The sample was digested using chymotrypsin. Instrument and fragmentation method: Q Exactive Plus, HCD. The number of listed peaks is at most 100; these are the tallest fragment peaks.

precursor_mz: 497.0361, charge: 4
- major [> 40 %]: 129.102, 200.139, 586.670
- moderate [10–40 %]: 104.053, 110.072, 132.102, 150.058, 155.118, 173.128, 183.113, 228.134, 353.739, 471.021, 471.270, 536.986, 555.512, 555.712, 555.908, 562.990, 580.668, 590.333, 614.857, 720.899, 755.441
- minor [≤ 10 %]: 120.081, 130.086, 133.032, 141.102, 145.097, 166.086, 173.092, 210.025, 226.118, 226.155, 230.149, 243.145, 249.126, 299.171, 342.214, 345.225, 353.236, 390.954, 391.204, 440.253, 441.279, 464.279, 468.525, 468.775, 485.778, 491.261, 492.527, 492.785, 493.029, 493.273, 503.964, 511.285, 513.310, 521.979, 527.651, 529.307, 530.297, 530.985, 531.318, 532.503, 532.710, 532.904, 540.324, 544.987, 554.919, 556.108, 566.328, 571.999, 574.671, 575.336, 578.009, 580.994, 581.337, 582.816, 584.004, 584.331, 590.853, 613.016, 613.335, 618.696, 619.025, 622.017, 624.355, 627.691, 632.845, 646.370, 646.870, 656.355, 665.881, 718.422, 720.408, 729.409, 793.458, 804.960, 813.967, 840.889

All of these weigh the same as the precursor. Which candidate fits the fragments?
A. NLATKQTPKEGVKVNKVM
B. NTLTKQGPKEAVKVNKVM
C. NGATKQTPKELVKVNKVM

NLATKQTPKEGVKVNKVM, choice A.

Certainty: 0.99
Explained peaks: immonium M 104.05; y1 150.06; a2 200.14; b2 228.13; y2 249.13; b3 299.17; internal-KVN 342.21; y16++++ 440.25; internal-VKVN 441.28; y17++++ 468.53; y17++++ isotope 468.78; y4 491.26; prec-H2O++++ 492.53; y9-H2O++ 493.27; b5-NH3 511.29; y14+++ 529.31; y15+++ 562.99; y10++ 566.33; y16+++ 586.67; y5 590.33; y11++ 614.86; y6 718.42; y13-H2O++ 720.41; y13-NH3++ 720.90; y13++ 729.41; y14++ 793.46; b15++ 804.96